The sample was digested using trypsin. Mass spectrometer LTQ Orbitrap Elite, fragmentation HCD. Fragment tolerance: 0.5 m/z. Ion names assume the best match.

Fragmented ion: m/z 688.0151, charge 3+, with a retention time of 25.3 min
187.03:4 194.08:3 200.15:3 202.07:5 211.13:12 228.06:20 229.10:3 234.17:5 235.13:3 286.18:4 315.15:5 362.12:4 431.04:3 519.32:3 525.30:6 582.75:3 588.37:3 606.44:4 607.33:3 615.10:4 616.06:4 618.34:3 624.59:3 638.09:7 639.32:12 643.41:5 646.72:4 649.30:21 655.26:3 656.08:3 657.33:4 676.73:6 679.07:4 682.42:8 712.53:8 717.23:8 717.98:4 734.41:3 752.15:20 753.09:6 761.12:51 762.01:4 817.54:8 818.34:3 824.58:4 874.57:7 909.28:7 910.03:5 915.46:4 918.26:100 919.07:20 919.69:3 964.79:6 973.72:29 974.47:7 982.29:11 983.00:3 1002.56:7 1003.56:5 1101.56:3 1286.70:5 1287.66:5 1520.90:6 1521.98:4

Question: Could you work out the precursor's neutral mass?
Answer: Applying (m/z − 1.00728) × 3 yields 2061.023 Da.

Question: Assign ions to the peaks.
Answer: 234.17: y2 +SK, 362.12: y3 +Q, 915.46: y7, 1002.56: y8 +S, 1101.56: y9 +V, 1286.70: y11 +GQ, 761.12: y13++ +PH, 817.54: y14++ +I, 874.57: y15++ +N, 918.26: y16++ +S, 982.29: y17++ +Q, 228.06: b2 +VQ, 315.15: b3 +S, 656.08: b12++, 734.41: y6-H2O, 211.13: b2-NH3, 200.15: a2, 639.32: y5 or b6, 712.53: y12++ or b13++, 752.15: y13-H2O++ or y6, 1003.56: y8 M+1

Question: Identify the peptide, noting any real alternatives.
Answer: VQSNIPHGQVSYINYQSK [firm]